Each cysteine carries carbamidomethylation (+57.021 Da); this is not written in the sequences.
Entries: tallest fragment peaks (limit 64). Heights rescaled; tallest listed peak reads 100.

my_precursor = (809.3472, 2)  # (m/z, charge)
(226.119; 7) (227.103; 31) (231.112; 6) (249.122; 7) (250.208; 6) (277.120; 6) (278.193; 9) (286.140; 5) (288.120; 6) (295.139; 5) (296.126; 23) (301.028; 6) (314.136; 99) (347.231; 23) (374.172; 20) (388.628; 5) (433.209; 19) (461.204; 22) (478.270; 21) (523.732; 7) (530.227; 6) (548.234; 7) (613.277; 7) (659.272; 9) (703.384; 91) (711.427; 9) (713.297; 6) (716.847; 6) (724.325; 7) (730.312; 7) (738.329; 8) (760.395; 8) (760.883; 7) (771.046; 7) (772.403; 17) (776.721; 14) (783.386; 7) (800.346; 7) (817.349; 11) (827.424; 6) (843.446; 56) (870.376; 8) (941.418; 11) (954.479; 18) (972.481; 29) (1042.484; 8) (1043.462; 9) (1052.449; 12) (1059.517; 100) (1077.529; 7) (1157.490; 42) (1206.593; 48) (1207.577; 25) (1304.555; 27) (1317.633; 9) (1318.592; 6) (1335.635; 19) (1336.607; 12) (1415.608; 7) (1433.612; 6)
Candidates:
1. SPEFSEAS(+79.97)PQMSLK (confidence 99%)
Modified residues: phosphorylation on S8
Calculated monoisotopic mass: 1616.6793 Da
Matched intensity: 78%
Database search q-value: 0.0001
From protein: Serine/threonine-protein kinase Nek1 (NEK1, Q96PY6)
Location: 874-887
Species: Homo sapiens
Stretches of unproven order: S1-P2, P9-Q10, S12-K14
Assigned peaks: 347.231 [y3], 478.270 [y4], 703.384 [y6], 870.376 [y7], 941.418 [y8], 1157.490 [y10], 1304.555 [y11], 1433.612 [y12], 314.136 [b3], 461.204 [b4], 548.234 [b5], 772.403 [y7-H3PO4], 843.446 [y8-H3PO4], 972.481 [y9-H3PO4], 1052.449 [y9-H2O], 1059.517 [y10-H3PO4], 1206.593 [y11-H3PO4], 1335.635 [y12-H3PO4], 1415.608 [y12-H2O], 716.847 [y13-H3PO4^2], 296.126 [b3-H2O], 530.227 [b5-H2O], 659.272 [b6-H2O], 730.312 [b7-H2O], 817.349 [b8-H3PO4], 286.140 [a3], 433.209 [a4], 800.346 [prec-H2O^2], 226.119 [int(PQ)], 227.103 [int(PE)], 249.122 [int(EF-CO)], 277.120 [int(EF)], 288.120 [int(SEA)], 374.172 [int(PEF)]

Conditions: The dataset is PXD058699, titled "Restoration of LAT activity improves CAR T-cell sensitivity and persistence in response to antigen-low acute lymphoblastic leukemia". The sample under study is from Homo sapiens. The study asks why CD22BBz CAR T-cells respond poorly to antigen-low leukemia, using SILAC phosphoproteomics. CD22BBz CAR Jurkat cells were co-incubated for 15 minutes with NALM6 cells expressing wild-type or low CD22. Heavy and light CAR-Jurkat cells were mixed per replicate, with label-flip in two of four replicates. Digest: trypsin. Instrument for these spectra: Q Exactive HF-X. Fragment peaks have been charge-reduced to 1+ wherever their charge could be determined.